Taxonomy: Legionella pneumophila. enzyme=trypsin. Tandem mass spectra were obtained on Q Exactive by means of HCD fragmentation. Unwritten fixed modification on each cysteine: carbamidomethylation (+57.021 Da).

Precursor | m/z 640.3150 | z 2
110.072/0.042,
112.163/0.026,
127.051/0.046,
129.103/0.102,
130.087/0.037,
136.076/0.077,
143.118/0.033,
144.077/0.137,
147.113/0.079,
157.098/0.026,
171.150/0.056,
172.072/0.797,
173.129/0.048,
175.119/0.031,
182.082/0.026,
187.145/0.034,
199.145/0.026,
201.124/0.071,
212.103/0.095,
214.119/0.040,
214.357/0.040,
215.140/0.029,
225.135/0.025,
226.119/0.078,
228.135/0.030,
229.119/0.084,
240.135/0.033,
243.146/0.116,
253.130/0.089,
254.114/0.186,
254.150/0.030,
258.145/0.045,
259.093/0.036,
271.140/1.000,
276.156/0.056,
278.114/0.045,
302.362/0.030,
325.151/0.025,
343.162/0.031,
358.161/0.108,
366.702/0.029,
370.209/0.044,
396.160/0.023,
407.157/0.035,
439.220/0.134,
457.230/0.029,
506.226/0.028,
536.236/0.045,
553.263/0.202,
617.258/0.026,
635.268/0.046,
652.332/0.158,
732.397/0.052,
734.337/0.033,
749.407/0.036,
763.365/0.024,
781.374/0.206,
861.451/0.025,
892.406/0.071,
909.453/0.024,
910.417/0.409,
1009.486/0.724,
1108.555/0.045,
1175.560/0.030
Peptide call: NGVVEEVNYEK
Confidence: almost certain
Also possible: none
Calculated mass: 1278.6092 Da; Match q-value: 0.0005; Organism: Legionella pneumophila; Neutral mass: 1278.615 Da
Peaks accounted for: 147.113 y1; 276.156 y2; 439.220 y3; 553.263 y4; 652.332 y5; 781.374 y6; 910.417 y7; 1009.486 y8; 1108.555 y9; 172.072 b2; 271.140 b3; 370.209 b4; 129.103 y1-H2O; 130.087 y1-NH3; 258.145 y2-H2O; 536.236 y4-NH3; 763.365 y6-H2O; 892.406 y7-H2O; 253.130 b3-H2O; 254.114 b3-NH3; 144.077 a2; 243.146 a3; 157.098 internal-GV; 171.150 internal-VV-CO; 199.145 internal-VV; 201.124 internal-VE-CO; 214.119 internal-VN; 229.119 internal-VE; 259.093 internal-EE; 278.114 internal-NY; 325.151 internal-EVN-H2O; 343.162 internal-EVN; 358.161 internal-VEE; 407.157 internal-NYE; 457.230 internal-VVEE; 506.226 internal-EVNY; 136.076 Imm-Y